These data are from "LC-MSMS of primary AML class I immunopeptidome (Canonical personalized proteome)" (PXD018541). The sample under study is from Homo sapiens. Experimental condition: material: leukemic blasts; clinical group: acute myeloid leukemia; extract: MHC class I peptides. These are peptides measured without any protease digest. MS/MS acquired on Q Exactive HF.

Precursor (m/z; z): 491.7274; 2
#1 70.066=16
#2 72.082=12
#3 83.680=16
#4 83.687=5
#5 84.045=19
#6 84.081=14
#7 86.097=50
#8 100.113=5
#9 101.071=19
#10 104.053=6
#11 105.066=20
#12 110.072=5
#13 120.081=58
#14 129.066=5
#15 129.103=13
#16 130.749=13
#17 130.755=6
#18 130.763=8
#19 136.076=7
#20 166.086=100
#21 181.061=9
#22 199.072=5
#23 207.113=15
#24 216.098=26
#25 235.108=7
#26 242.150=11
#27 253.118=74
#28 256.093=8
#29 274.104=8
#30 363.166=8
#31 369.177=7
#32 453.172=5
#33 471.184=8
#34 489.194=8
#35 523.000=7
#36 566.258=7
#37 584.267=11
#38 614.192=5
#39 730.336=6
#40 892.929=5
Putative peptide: SQDGTLQSF - 99%
Calculated mass: 981.4403 Da; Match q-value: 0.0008; From protein: WD repeat-containing protein 36 (WDR36, Q8NI36); Organism: Homo sapiens; Residues the ladder does not order: S1-Q2, D3-T5, L6-Q7
Peak labels: 166.086 [y1], 253.118 [y2], 216.098 [b2], 489.194 [b5], 730.336 [b7], 235.108 [y2-H2O], 363.166 [y3-H2O], 199.072 [b2-NH3], 471.184 [b5-H2O], 584.267 [b6-H2O], 242.150 [int(LQ)], 256.093 [int(DGT-H2O)], 274.104 [int(DGT)], 84.045 [immonium Q-NH3], 86.097 [immonium L/I], 101.071 [immonium Q], 120.081 [immonium F]